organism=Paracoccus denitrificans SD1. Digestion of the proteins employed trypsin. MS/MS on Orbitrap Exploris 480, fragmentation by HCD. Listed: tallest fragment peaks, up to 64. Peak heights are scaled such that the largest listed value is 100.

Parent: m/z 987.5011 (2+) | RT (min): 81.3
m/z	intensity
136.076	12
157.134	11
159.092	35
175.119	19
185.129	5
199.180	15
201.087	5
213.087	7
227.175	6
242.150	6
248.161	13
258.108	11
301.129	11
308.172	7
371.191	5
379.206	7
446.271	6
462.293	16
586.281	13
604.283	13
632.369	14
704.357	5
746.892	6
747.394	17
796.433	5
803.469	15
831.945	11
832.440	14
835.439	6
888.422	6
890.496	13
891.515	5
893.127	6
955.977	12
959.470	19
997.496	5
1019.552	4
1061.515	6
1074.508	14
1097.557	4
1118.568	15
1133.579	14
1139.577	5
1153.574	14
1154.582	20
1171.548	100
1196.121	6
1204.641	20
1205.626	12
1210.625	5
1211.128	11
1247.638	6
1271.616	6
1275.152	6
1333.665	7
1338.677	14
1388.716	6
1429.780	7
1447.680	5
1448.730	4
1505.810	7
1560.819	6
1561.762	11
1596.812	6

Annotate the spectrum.
y2 (248.161); y4 (462.293); y7 (803.469); y8 (890.496); y9 (1019.552); y10 (1133.579); y11 (1204.641); y12 (1333.665); y14 (1561.762); b2 (227.175); b10 (1171.548); a2 (199.180); imm W (159.092)

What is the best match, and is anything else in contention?
LIWNNEANESPLMTITK (firm, 99%)